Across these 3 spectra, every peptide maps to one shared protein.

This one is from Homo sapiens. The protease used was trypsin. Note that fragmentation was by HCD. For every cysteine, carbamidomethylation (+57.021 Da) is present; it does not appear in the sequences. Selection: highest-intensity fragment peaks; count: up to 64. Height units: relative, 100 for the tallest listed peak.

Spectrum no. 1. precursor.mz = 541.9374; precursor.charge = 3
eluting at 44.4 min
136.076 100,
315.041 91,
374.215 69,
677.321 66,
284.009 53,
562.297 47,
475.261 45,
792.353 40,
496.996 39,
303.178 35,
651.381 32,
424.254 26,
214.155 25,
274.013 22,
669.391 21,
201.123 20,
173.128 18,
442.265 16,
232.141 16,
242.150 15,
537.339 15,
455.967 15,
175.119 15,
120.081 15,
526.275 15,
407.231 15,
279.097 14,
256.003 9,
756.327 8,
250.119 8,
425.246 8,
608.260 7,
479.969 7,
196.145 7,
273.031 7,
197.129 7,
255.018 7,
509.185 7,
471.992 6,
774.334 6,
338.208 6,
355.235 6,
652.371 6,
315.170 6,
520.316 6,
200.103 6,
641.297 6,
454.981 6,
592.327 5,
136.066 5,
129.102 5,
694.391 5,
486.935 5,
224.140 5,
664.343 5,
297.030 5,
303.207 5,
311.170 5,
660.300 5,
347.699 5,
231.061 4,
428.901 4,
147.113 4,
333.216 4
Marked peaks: 175.119: y1, 232.141: y2, 303.178: y3, 374.215: y4, 475.261: y5, 562.297: y6, 677.321: y7, 792.353: y8, 242.150: b2, 355.235: b3, 442.265: b4, 669.391: b6, 660.300: y7-NH3, 774.334: y8-H2O, 224.140: b2-H2O, 338.208: b3-NH3, 424.254: b4-H2O, 425.246: b4-NH3, 537.339: b5-H2O, 651.381: b6-H2O, 652.371: b6-NH3, 214.155: a2, 173.128: internal LS-CO, 200.103: internal AAG, 201.123: internal LS, 231.061: internal DD, 279.097: internal YD, 136.076: imm. Y
Proposed sequence: QILSLNYDDSTAAGR
ID confidence: very high, 99%

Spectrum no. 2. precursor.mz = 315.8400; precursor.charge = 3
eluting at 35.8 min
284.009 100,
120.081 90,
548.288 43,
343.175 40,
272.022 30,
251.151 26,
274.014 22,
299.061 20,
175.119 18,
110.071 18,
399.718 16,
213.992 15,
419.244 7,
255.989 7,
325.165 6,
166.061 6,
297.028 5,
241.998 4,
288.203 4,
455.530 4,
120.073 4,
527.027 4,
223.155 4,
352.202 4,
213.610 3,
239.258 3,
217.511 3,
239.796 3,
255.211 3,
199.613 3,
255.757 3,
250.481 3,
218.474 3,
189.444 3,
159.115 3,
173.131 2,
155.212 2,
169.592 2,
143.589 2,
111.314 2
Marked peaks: 175.119: y1, 288.203: y2, 419.244: y3, 548.288: y4, 343.175: y5 2+, 399.718: y6 2+, 199.613: b3 2+, 223.155: internal LH-CO, 251.151: internal LH, 110.071: imm. H, 120.081: imm. F
Proposed sequence: FLHQ[+0.9840]MIR
ID confidence: high, 90%

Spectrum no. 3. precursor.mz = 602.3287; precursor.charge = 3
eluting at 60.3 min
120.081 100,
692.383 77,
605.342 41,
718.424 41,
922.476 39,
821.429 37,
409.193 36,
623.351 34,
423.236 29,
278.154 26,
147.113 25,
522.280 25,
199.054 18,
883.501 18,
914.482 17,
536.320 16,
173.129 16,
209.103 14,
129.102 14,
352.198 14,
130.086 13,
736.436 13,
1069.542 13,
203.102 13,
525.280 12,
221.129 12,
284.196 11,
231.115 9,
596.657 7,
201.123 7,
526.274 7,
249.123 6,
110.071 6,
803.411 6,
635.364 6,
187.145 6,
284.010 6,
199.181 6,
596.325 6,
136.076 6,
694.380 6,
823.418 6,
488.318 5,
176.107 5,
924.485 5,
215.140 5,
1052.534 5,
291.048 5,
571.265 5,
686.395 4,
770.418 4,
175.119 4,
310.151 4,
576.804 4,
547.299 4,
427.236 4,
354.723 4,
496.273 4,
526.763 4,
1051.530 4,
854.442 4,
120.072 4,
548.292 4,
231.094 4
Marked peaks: 147.113: y1, 278.154: y2, 409.193: y3, 522.280: y4, 635.364: y5, 692.383: y6, 821.429: y7, 922.476: y8, 1069.542: y9, 215.140: b2, 352.198: b3, 423.236: b4, 536.320: b5, 623.351: b6, 736.436: b7, 883.501: b8, 129.102: y1-H2O, 130.086: y1-NH3, 803.411: y7-H2O, 1051.530: y9-H2O, 526.274: y9-H2O 2+, 526.763: y9-NH3 2+, 605.342: b6-H2O, 718.424: b7-H2O, 548.292: b10-H2O 2+, 576.804: b11-H2O 2+, 187.145: a2, 596.325: precursor-H2O 3+, 596.657: precursor-NH3 3+, 173.129: internal IS-CO, 201.123: internal IS, 209.103: internal HA, 221.129: internal FT-CO, 231.115: internal FT-H2O, 249.123: internal FT, 284.196: internal GIL, 310.151: internal THA, 110.071: imm. H, 120.081: imm. F, 1052.534: y9-H2O 13C
Proposed sequence: LTHAISIFTEGILMMK
ID confidence: very high, 99%

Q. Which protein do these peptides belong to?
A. WASH complex subunit 5 (WASHC5, Q12768).

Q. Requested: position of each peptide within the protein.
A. QILSLNYDDSTAAGR (482-496), FLHQMIR (530-536), LTHAISIFTEGILMMK (676-691).

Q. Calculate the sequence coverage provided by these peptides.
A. Sequence coverage: 38/1159 residues, 3%.